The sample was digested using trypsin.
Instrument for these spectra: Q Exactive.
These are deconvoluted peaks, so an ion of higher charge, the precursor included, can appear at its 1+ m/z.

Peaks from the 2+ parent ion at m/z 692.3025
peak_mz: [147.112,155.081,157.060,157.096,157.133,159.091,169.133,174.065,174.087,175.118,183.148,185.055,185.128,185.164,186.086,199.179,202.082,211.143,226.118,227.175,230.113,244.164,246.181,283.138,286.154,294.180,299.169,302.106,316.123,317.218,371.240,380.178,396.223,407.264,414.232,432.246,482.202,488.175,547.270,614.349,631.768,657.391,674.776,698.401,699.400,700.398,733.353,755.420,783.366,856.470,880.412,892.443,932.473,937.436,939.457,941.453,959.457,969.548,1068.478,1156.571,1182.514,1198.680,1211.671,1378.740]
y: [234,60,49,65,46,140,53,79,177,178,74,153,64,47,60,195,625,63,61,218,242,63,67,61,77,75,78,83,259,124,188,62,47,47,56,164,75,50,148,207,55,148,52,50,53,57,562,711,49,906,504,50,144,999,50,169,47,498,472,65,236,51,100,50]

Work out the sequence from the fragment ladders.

Since the precursor at m/z 692.3025 has charge 2+, its neutral mass is 1382.590 Da.

y series from the C-terminal end, starting value H2O + H+ (19.018):
y1 147.112: +128.094 = K
y2 246.181: +99.069 = V
y3 317.218: +71.037 = A
y4 432.246: +115.028 = D
y5 547.270: +115.024 = D
y6 733.353: +186.083 = W
y7 880.412: +147.059 = F
y8 937.436: +57.024 = G
y9 1068.478: +131.042 = M
y10 1182.514: +114.036 = N
MH+ - last y ion: 201.08 = possibly N + S

b series, reading in from the N-terminus, initial value a proton (1.007):
b2 202.082: +201.075 = possibly N + S
b3 316.123: +114.041 = N

That gives {201.075}NMGFWDDAVK; these steps do not settle the rest.

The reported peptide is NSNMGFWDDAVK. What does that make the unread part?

Gap 201.075 -> NS (201.075)
Total: 1382.593 Da calculated, 1382.590 Da from the precursor.

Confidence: 99%
Annotation:
| m/z | ion |
|---|---|
| 147.11 | y1 |
| 246.18 | y2 |
| 317.22 | y3 |
| 432.25 | y4 |
| 547.27 | y5 |
| 733.35 | y6 |
| 880.41 | y7 |
| 937.44 | y8 |
| 1068.48 | y9 |
| 1182.51 | y10 |
| 202.08 | b2 |
| 316.12 | b3 |
| 414.23 | y4-H2O |
| 185.06 | b2-NH3 |
| 174.09 | a2 |
| 488.18 | internal WDDA |
| 159.09 | imm W |